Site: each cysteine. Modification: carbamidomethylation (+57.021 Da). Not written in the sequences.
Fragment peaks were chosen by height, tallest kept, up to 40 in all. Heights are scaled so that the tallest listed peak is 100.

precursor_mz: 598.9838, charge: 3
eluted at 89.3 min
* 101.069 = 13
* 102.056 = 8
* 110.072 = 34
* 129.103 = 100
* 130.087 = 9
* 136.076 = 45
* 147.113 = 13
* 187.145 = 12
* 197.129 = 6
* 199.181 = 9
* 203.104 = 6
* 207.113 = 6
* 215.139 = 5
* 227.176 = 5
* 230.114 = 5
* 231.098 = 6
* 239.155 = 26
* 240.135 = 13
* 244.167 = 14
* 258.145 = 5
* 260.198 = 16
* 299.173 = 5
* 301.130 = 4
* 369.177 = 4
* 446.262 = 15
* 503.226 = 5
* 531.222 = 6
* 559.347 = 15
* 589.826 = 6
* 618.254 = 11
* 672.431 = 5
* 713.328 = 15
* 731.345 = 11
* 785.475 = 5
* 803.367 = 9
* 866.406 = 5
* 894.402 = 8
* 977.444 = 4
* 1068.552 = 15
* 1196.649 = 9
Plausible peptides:
* TEYHSIYTQILGEKI 0.99
Monoisotopic mass: 1793.9200 Da
Matched intensity: 42%
Protein: DUF2764 domain-containing protein (HMPREF9195_00222, A0AA87NRQ1)
Location: 167-181
Marked peaks:
  260.198 y2
  446.262 y4
  559.347 y5
  672.431 y6
  231.098 b2
  531.222 b4
  618.254 b5
  731.345 b6
  894.402 b7
  713.328 b6-H2O
  977.444 b8-H2O
  203.104 a2
  503.226 a4
  866.406 a7
  102.056 imm(E)
  110.072 imm(H)
  136.076 imm(Y)

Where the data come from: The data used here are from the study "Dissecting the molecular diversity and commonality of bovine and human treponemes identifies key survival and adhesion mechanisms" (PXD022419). Sample details: organism: Treponema sp. T19; material: cell pellet. The protease used was trypsin. Instrument of acquisition: Q Exactive.